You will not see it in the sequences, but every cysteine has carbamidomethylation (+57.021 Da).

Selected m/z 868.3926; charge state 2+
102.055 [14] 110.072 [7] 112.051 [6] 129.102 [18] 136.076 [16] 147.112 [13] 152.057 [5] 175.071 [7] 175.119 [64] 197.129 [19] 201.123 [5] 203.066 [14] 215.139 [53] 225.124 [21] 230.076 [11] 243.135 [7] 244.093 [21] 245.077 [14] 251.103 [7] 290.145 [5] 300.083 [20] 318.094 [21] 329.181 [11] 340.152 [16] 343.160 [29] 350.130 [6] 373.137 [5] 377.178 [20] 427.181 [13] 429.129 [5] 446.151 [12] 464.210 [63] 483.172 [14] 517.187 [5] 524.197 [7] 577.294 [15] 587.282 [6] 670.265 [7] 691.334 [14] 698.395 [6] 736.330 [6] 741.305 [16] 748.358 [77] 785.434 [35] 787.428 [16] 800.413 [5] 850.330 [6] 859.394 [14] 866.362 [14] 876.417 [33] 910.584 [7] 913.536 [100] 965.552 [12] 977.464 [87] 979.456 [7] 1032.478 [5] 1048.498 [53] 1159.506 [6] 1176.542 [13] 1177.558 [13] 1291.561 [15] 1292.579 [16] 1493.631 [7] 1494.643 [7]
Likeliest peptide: EIN[+0.9840]SDQATQGNISSDR 70%; else EINSDQ[+0.9840]ATQGNISSDR 30%
Same sequence; the site is what is uncertain.
Source protein: Sister chromatid cohesion protein PDS5 homolog A (PDS5A, Q29RF7) | Residues: 1220-1235 | Species: Homo sapiens | Neutral mass: 1734.771 Da
Peak labels (first sequence):
- 102.055: a1
- 175.071: internal SS
- 175.119: y1
- 201.123: internal IS
- 203.066: internal N[+0.9840]S
- 215.139: a2
- 225.124: b2-H2O
- 243.135: b2
- 244.093: internal DQ
- 290.145: y2
- 300.083: internal N[+0.9840]SD-H2O
- 318.094: internal N[+0.9840]SD
- 340.152: b3-H2O
- 377.178: y3
- 427.181: b4-H2O
- 446.151: internal N[+0.9840]SDQ
- 464.210: y4
- 577.294: y5
- 670.265: b6-H2O
- 691.334: y6
- 741.305: b7-H2O
- 748.358: y7
- 859.394: precursor-H2O++
- 876.417: y8
- 977.464: y9
- 1048.498: y10
- 1493.631: y14
- 1494.643: y14 M+1

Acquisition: The sample was obtained from Homo sapiens. Sample details: run type: fraction series; strain: MHCC97H; material: cells; health: hepatocellular carcinoma; method: Q Exactive, data-dependent LC-MS/MS. Acquired with HCD fragmentation.